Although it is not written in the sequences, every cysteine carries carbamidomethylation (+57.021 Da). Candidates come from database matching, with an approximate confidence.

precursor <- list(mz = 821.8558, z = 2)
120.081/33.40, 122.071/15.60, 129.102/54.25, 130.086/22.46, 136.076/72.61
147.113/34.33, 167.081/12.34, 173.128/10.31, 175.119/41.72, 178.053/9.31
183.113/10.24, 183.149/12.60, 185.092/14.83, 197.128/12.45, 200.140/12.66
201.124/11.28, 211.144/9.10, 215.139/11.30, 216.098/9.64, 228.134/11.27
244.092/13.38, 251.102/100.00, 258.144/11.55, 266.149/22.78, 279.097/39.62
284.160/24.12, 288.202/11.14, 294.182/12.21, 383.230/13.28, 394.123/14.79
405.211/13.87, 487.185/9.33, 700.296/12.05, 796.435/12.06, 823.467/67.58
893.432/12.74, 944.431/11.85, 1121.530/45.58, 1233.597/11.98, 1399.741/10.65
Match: DYDQPMEENVQFK - firm, 99%
Mods: none | Formula: C71H103N17O26S | Mass error: -0.6 ppm | Share of listed intensity explained: 59% | Protein match: Putative kunitz-type protease inhibitor (A0A3Q0KFV5) | Residues: 224-236
Matched peaks: 120.081 is imm F | 129.102 is y1-H2O | 130.086 is y1-NH3 | 136.076 is imm Y | 147.113 is y1 | 200.140 is internal VQ-CO | 216.098 is internal DQ-CO | 228.134 is internal VQ | 244.092 is internal DQ | 251.102 is a2 | 279.097 is b2 | 294.182 is y2 | 394.123 is b3 | 405.211 is y3-NH3 | 487.185 is internal PMEE | 700.296 is internal PMEENV | 893.432 is y7 | 1121.530 is y9

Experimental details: Sample organism: Schistosoma mansoni. Sample conditions: material: male posterior third (back end); time: adult, 45 days after mouse infection; sex: male. The proteins underwent trypsin digestion.